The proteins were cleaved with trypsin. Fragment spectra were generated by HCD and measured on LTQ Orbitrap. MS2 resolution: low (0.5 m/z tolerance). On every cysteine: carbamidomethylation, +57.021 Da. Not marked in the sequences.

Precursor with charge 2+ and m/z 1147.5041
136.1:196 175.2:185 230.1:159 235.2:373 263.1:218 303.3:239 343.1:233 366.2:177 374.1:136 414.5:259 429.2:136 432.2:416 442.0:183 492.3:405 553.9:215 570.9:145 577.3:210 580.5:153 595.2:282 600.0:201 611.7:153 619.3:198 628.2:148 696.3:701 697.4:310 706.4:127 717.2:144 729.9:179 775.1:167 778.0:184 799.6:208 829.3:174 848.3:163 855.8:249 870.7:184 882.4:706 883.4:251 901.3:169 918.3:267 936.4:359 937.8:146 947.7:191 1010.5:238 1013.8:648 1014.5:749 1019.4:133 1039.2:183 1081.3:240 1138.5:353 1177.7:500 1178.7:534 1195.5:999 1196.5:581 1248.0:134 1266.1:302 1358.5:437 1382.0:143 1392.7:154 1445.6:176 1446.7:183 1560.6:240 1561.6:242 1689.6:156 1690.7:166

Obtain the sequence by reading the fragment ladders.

For precursor m/z 1147.5041 and charge 2+: neutral mass 2292.994 Da.

y-ion ladder, read starting at the C-terminus, from H2O plus a proton (19.018):
y1 175.2: +156.2 = R
y2 303.3: +128.1 = K/Q
y3 432.2: +128.9 = E
y4 595.2: +163.0 = Y
y5 696.3: +101.1 = T
y6 882.4: +186.1 = W
y7 1010.5: +128.1 = K/Q
y9 1195.5: +185.0 = maybe A + N, or G + K/Q; order not shown
y10 1358.5: +163.0 = Y
y11 1445.6: +87.1 = S
y12 1560.6: +115.0 = D
y13 1689.6: +129.0 = E
Delta mass, final y ion to intact peptide (MH+): 604.4 = a stretch that the mass alone does not identify

b ions: N-terminus first, starting mass one proton (1.007):
b2 263.1: +262.1 = maybe D + F, or D + M(+15.99), or M + M, or V + Y; order not shown
b4 492.3: +229.2 = maybe D + N, or K/Q + T; order not shown
b? 936.4: +444.1 = a stretch that the mass alone does not identify

b 492.3 plus y 1689.6 differs from the neutral mass plus two protons by 113.1 = L/I

Putting the steps together: [gap 262.1][gap 229.2]LEDSY[gap 185.0](K/Q)WTYE(K/Q)R. This is not a full sequence. Leu and Ile weigh the same, so both are written L.

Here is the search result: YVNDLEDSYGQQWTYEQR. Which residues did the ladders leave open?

YV weighs 262.132, for the gap of 262.1.
ND weighs 229.070, for the gap of 229.2.
GQ weighs 185.080, for the gap of 185.0.
Whole peptide: calculated 2292.992 Da, measured 2292.994.

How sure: 99%
Annotation: y1 175.2 | a2 235.2 | b2 263.1 | y2 303.3 | y3 432.2 | b4 492.3 | a5 or y4-H2O 577.3 | y4 595.2 | y5 696.3 | y5 iso1 697.4 | a6 706.4 | b6-NH3 717.2 | y6 882.4 | y6 iso1 883.4 | b8-H2O 918.3 | b8 936.4 | y7 1010.5 | y9 1195.5 | y9 iso1 1196.5 | y10 1358.5 | y11 1445.6 | y11 iso1 1446.7 | y12 1560.6 | y12 iso1 1561.6 | y13 1689.6 | y13 iso1 1690.7